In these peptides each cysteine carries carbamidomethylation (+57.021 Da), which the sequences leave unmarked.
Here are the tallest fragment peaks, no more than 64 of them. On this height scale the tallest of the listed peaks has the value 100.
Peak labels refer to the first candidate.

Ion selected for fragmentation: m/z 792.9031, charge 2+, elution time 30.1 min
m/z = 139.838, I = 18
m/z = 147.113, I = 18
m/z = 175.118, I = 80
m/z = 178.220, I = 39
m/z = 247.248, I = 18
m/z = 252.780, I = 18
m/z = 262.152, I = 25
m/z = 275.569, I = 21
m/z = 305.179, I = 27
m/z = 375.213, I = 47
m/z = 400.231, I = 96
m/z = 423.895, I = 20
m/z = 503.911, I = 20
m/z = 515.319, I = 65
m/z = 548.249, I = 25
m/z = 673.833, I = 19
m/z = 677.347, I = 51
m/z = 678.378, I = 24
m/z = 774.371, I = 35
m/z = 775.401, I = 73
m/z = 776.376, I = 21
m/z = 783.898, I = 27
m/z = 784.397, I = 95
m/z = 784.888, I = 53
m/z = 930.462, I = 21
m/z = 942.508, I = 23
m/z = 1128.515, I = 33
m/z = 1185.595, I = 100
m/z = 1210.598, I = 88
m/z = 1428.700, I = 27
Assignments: 175.118 [y1]; 400.231 [y4]; 1210.598 [y12]; 375.213 [b3]; 942.508 [b8]; 1185.595 [b11]; 783.898 [p-H2O++]; 784.397 [p-NH3++]
Proposed peptides: {"AFRPYGLHGGEPGAR": 0.90}
Formula: C71H105N23O19; Monoisotopic mass: 1583.7957 Da; Precursor error: -2.6 ppm; Intensity explained: 45%; Bonds covered: 4 of 14; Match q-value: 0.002; Order not fixed by the main ion series: A1-R3, P4-H8, G9-E11, P12-A14

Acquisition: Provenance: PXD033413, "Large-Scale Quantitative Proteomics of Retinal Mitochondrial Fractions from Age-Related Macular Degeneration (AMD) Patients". Sample source (organism): Homo sapiens. Recorded for this sample: material: retinal pigment epithelium, organelle-enriched fraction; clinical group: early AMD (Minnesota Grading System stage 2). Peptides were produced with trypsin as the protease. Instrument for these spectra: Orbitrap Fusion Lumos.